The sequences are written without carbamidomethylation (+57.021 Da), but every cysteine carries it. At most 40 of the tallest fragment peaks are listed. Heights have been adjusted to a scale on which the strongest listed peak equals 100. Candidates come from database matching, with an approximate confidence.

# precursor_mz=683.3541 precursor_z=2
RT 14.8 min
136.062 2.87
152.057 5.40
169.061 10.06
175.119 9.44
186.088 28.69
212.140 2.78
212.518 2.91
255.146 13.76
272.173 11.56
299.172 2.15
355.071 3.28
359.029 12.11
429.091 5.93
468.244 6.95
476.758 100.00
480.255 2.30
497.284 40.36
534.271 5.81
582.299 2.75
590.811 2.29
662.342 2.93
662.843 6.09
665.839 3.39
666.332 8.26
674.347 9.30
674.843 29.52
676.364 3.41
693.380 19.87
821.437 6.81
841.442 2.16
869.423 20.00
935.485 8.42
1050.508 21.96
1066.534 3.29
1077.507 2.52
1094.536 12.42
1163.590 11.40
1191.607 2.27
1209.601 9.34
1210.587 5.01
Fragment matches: 169.061 b_2-NH3, 175.119 y_1, 186.088 b_2, 255.146 y_2-NH3, 272.173 y_2, 299.172 b_3, 468.244 y_8-NH3^2+, 476.758 y_8^2+, 480.255 y_4-NH3, 497.284 y_4, 534.271 y_9^2+, 582.299 y_10-NH3^2+, 590.811 y_10^2+, 674.347 prec-H2O^2+, 674.843 prec-NH3^2+, 693.380 y_6-NH3, 821.437 y_7-NH3, 869.423 b_8, 935.485 y_8-NH3, 1050.508 y_9-NH3, 1066.534 a_10, 1077.507 b_10-NH3, 1094.536 b_10, 1163.590 y_10-NH3
First choice: GQLDNQGRPQPR, 99%
Mods: none; Molecular formula: C55H92N22O19; Calculated mass: 1364.6909 Da; Mass error: +2.0 ppm; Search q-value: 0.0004; Residues whose order the peaks leave open: G1-Q2, N5-R8, P9-Q10

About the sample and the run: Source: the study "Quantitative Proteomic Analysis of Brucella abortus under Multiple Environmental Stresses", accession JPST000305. Organism: Brucella abortus. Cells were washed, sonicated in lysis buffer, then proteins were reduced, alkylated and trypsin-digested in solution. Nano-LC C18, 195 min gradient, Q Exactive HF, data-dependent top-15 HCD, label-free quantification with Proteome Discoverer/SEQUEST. Proteolytic enzyme: trypsin.